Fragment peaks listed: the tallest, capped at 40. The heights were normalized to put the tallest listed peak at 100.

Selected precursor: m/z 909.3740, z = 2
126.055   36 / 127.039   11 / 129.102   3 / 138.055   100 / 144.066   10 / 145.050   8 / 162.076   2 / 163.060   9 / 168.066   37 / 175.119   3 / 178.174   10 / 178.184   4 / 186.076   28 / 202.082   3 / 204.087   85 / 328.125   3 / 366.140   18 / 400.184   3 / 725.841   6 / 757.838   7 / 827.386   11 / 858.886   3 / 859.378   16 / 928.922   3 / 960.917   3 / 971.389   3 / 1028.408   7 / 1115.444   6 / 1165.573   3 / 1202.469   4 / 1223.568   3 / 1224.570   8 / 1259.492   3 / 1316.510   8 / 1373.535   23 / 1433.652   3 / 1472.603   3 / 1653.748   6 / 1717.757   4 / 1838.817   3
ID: GSSNVGGGSSGGSGSC(+57.02)SSSSR
Confidence in the match: probable
Modifications: carbamidomethylation on C16 | Formula: C64H108N26O34S | Precursor error: +5.1 ppm | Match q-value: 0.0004 | Protein: RNA-binding protein Raly (Raly, Q64012) | Residues: 240-260 | Taxon: Mus musculus | Order taken from the database: G1-N4, G12-S20
Ions assigned: 175.119 is y1, 328.125 is b4-H2O, 971.389 is y10, 1028.408 is y11, 1115.444 is y12, 1202.469 is y13, 1259.492 is y14, 1316.510 is y15, 1373.535 is y16, 1472.603 is y17

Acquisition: Conditions of this sample: organism: Mus musculus; material: brain; treatment: sialidase. Protein cleavage by trypsin. Acquired on Orbitrap Fusion Lumos with HCD.